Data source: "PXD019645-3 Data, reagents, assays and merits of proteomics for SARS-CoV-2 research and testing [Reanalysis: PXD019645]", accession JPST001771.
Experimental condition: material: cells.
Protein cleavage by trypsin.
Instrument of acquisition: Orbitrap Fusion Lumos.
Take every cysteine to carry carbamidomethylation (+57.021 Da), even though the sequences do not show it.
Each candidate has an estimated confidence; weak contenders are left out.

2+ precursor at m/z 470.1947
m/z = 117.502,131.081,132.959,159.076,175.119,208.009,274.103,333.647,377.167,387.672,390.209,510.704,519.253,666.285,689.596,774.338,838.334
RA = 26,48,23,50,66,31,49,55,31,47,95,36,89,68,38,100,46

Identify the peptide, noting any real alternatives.
  TGDM(+15.99)ESQR - very strong

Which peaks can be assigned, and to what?
774.338 = y7-CH4SO; 390.209 = y3; 519.253 = y4; 666.285 = y5; 175.119 = y1; 333.647 = y5²⁺; 159.076 = b2; 274.103 = b3; 131.081 = a2; 838.334 = y7

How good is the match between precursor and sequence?
Calculated m/z 470.1955 implies an error of -1.6 ppm.